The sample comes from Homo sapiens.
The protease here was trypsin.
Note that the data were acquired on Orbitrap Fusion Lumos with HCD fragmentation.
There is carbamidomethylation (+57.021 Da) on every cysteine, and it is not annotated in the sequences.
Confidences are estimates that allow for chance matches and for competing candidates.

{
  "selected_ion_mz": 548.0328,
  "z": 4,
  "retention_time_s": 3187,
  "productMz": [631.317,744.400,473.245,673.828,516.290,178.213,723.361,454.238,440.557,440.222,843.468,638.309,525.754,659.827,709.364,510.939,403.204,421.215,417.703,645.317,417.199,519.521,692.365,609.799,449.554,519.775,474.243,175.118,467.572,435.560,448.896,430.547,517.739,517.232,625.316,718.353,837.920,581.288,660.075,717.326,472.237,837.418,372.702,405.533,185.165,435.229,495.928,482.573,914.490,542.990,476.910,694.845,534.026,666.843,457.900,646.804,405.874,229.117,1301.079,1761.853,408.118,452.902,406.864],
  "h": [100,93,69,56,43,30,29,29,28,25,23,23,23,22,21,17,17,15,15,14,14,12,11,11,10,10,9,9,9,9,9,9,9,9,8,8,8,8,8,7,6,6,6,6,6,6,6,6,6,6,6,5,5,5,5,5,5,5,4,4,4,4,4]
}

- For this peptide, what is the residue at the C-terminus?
  Arginine, i.e. R.

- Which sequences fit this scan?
  FRREEDAEK[GG]AVIDLNNR
Posterior probability: 99%

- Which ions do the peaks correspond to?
  175.118 -> y1, 229.117 -> int ID, 372.702 -> y6 2+, 403.204 -> y3, 417.199 -> b6 2+, 417.703 -> b6 2+ M+1, 449.554 -> b10 3+, 472.237 -> y15 4+, 482.573 -> b11 3+, 516.290 -> y4, 517.232 -> b8 2+, 631.317 -> y5, 638.309 -> b9 2+, 673.828 -> b10 2+, 718.353 -> b5, 723.361 -> b11 2+, 744.400 -> y6, 837.418 -> b13 2+, 837.920 -> b13 2+ M+1, 843.468 -> y7